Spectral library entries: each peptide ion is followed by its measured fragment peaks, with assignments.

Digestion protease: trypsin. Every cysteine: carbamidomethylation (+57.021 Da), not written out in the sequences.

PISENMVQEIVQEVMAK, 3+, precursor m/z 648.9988
136.075 ... 31 / 143.117 ... 6 / 147.112 ... 29 (y1) / 157.132 ... 9 / 159.075 ... 10 / 159.091 ... 12 / 169.097 ... 5 / 173.128 ... 12 / 175.118 ... 13 / 183.148 ... 19 (a2)
185.127 ... 5 / 185.165 ... 14 (int(IV-CO)) / 187.070 ... 5 / 197.128 ... 10 / 201.122 ... 21 (y2-NH3) / 211.143 ... 13 (b2) / 213.159 ... 10 (int(IV)) / 215.138 ... 11 (int(EI-CO)) / 218.149 ... 23 (y2) / 228.133 ... 24 (int(VQ))
229.117 ... 5 (int(EV)) / 240.095 ... 5 (int(QE-H2O)) / 241.080 ... 12 / 243.133 ... 5 (int(EI)) / 258.107 ... 46 (int(QE)) / 302.341 ... 6 / 321.129 ... 15 / 331.123 ... 10 (int(SEN)) / 349.189 ... 38 (y3) / 357.175 ... 27 (int(VQE))
386.188 ... 19 / 402.716 ... 10 (y7^2+) / 409.207 ... 6 (b4-H2O) / 427.216 ... 14 (b4) / 448.259 ... 25 (y4) / 462.162 ... 10 (int(SENM)) / 514.738 ... 14 / 524.236 ... 18 (b5-NH3) / 541.259 ... 52 (b5) / 577.297 ... 33 (y5)
578.803 ... 11 (y10-H2O^2+) / 596.302 ... 21 / 654.286 ... 10 (b6-H2O) / 655.269 ... 16 (b6-NH3) / 656.284 ... 5 / 672.298 ... 75 (b6) / 687.345 ... 11 (y6-H2O) / 688.335 ... 24 (y6-NH3) / 705.356 ... 56 (y6) / 754.351 ... 10
771.366 ... 33 (b7) / 804.425 ... 100 (y7) / 872.480 ... 10 / 882.395 ... 9 (b8-NH3) / 899.419 ... 22 (b8) / 913.455 ... 5 / 917.508 ... 32 (y8) / 1011.434 ... 6 (b9-NH3) / 1028.462 ... 47 (b9) / 1046.555 ... 38 (y9)
1141.544 ... 6 (b10) / 1157.570 ... 14 (y10-NH3) / 1174.609 ... 19 (y10) / 1175.597 ... 14
Match confidence: 0.99

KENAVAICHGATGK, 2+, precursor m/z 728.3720
110.071 ... 11 (Imm-H) / 129.102 ... 74 (y1-H2O) / 147.113 ... 11 (y1) / 170.051 ... 8 / 175.119 ... 8 / 204.135 ... 9 (y2) / 240.134 ... 27 (b2-H2O) / 244.167 ... 8 / 252.430 ... 7 / 258.145 ... 7 (b2)
266.161 ... 8 / 305.181 ... 32 (y3) / 315.129 ... 11 (int(ENA)) / 355.160 ... 8 (b3-NH3) / 362.385 ... 7 / 372.379 ... 7 / 386.212 ... 14 / 404.930 ... 7 / 426.200 ... 13 (b4-NH3) / 433.240 ... 35 (y5)
443.227 ... 9 (b4) / 479.247 ... 8 / 497.260 ... 7 / 514.299 ... 10 (a5) / 525.270 ... 15 (b5-NH3) / 530.333 ... 10 / 533.998 ... 8 / 542.294 ... 43 (b5) / 570.298 ... 14 (y6) / 571.310 ... 8
596.314 ... 16 (b6-NH3) / 600.311 ... 9 / 613.325 ... 8 (b6) / 626.811 ... 10 (b12^2+) / 646.300 ... 7 / 664.329 ... 48 (y13^2+) / 696.372 ... 71 / 703.625 ... 8 / 711.338 ... 12 / 718.861 ... 11
719.363 ... 35 (prec-H2O^2+) / 719.866 ... 52 (prec-NH3^2+) / 726.409 ... 14 (b7) / 730.323 ... 53 (y7) / 843.418 ... 16 (y8) / 844.415 ... 17 / 914.451 ... 100 (y9) / 916.440 ... 11 / 1013.519 ... 32 (y10) / 1023.498 ... 10 (b9)
1084.564 ... 14 (y11) / 1111.918 ... 8 / 1198.605 ... 43 (y12) / 1199.578 ... 14 / 1327.646 ... 37 (y13)
Match confidence: 0.99